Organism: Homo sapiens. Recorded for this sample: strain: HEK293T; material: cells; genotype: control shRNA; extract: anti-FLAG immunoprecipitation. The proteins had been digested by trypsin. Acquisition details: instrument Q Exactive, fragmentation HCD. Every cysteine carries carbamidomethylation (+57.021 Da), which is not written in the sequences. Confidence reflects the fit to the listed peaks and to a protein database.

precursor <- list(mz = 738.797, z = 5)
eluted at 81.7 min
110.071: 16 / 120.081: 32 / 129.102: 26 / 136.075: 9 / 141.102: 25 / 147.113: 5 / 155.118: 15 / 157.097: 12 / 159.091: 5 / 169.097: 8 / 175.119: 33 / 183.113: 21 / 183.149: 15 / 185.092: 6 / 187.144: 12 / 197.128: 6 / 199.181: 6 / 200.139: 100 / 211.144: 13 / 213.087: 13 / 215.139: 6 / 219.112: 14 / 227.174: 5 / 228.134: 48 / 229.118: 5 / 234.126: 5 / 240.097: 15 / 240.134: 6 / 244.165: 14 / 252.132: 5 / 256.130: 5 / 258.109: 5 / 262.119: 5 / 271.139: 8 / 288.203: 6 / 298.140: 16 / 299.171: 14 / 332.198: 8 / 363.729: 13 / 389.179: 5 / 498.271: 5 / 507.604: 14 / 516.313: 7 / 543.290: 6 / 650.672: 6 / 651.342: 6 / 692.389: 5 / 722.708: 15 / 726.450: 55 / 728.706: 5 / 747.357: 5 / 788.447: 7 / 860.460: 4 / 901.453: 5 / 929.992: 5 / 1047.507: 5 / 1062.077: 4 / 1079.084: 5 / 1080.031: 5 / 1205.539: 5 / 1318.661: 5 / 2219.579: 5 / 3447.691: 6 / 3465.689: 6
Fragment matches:
m/z 175.12: y1
m/z 516.31: y4
m/z 726.45: y6
m/z 363.73: y6 2+
m/z 157.10: b2
m/z 788.45: b8
m/z 543.29: b11 2+
m/z 692.39: b14 2+
m/z 507.60: b15 3+
m/z 650.67: b19 3+
m/z 728.71: b21 3+
m/z 129.10: a2
m/z 228.13: internal GIG
m/z 256.13: internal SPA
m/z 298.14: internal PEA
m/z 299.17: internal AVQ
m/z 110.07: H immonium
m/z 120.08: F immonium
Proposed peptides:
#1 VGIGRPAHPEAVQAHVLGCFSPAEQELLPLLLDR (prob. 90%)
Modified residues: only the fixed ones
Formula: C165H265N47O47S
Calculated mass: 3688.9512 Da
Explained intensity: 41%
Cleavages seen: 10 of 33
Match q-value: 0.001
Taxon: Homo sapiens